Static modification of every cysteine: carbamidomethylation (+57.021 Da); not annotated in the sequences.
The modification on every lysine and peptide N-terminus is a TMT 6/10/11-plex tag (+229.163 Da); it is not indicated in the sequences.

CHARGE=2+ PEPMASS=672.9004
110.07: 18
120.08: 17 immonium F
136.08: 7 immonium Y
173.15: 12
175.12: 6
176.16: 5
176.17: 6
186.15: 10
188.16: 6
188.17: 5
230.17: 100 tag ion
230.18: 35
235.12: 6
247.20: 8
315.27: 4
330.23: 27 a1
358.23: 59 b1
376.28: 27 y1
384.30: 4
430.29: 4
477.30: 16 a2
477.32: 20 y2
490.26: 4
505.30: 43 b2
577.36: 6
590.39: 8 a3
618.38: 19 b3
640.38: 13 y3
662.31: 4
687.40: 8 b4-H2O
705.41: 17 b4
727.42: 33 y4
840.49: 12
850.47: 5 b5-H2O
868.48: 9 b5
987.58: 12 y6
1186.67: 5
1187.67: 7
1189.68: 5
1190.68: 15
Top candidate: QFISYTK (very high, 99%)
Molecular formula: C58[13C]8H103N11[15N]2O16
Precursor error: +0.6 ppm
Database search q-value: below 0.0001
From protein: Protein KTI12 homolog (KTI12, Q96EK9)
Neutral mass: 1343.786 Da
Order taken from the database: none

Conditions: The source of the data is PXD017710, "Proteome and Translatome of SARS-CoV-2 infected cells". Material from Homo sapiens was analysed. Sample conditions: run type: fraction series; material: cells; fraction: 7. Enzyme used for proteolysis: trypsin. The instrument in this experiment was Q Exactive HF; ions were fragmented by HCD.